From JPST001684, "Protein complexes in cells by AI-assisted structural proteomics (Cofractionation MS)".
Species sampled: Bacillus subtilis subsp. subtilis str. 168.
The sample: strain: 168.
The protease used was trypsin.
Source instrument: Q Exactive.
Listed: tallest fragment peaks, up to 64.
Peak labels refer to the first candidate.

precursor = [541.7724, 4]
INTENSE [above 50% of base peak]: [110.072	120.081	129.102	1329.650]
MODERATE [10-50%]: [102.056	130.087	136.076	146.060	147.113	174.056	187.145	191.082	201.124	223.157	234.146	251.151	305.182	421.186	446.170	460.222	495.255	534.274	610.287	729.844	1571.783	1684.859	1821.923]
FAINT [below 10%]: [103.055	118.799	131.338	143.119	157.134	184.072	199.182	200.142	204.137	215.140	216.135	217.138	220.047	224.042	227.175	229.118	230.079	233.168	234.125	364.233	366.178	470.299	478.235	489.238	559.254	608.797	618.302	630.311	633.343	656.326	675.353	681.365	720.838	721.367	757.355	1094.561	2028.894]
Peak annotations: 102.056 = immonium E, 110.072 = immonium H, 120.081 = immonium F, 129.102 = y1-H2O, 130.087 = y1-NH3, 147.113 = y1, 187.145 = int(TL-CO), 199.182 = int(LL-CO), 201.124 = int(DL-CO), 215.140 = int(TL), 216.135 = y2-H2O, 223.157 = int(LH-CO), 227.175 = int(LL), 229.118 = int(DL), 230.079 = b2, 234.146 = y2, 251.151 = int(LH), 305.182 = y3, 364.233 = int(LHL), 366.178 = int(DLH), 478.235 = y4-NH3, 495.255 = y4, 610.287 = y5, 656.326 = y11-H2O²⁺, 720.838 = y12-H2O²⁺, 729.844 = y12²⁺, 757.355 = y6, 1329.650 = y11, 1571.783 = y13, 1684.859 = y14, 1821.923 = y15
Match: NDLHLLESDRTLFDW(kyn)ASK 0.90
PTMs: oxidation to kynurenine on W15 | Chemical formula: C95H146N26O32 | Mass error: +0.4 ppm | Backbone bonds with an ion: 12 of 17 | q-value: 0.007 | Protein: Putative NAD(P)H nitroreductase YfkO (yfkO, O34475) | Neutral mass: 2163.060 Da